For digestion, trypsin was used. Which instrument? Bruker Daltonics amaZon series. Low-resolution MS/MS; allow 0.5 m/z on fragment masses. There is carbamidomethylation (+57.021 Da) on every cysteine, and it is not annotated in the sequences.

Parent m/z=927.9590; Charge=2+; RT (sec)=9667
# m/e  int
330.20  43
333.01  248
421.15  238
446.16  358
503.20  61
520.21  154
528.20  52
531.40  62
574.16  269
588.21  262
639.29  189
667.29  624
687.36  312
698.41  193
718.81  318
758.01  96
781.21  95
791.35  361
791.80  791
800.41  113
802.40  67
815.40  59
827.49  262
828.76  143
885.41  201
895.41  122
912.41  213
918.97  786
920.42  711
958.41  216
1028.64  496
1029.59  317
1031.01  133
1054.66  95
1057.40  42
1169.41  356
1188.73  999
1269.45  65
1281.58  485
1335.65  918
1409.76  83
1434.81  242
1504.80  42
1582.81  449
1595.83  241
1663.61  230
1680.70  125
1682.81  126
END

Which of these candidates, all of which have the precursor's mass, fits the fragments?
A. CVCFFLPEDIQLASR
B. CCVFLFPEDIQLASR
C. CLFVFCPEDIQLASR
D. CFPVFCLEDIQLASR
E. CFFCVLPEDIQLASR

Option C. The number of matched b and y ions is 12 for A, 12 for B, 17 for C, 8 for D and 10 for E.

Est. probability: 99%
Annotation:
- y(3), 333.01
- b(3), 421.15
- y(4), 446.16
- b(4)-NH3, 503.20
- b(4), 520.21
- y(5), 574.16
- a(5), 639.29
- b(5), 667.29
- y(6), 687.36
- y(13)^2+, 791.80
- y(7), 802.40
- b(6), 827.49
- parent-H2O^2+, 918.97
- y(9), 1028.64
- y(9) iso1, 1029.59
- y(10), 1188.73
- b(10), 1281.58
- y(11), 1335.65
- b(11), 1409.76
- y(12), 1434.81
- b(12)-H2O, 1504.80
- b(14)-NH3, 1663.61
- b(14), 1680.70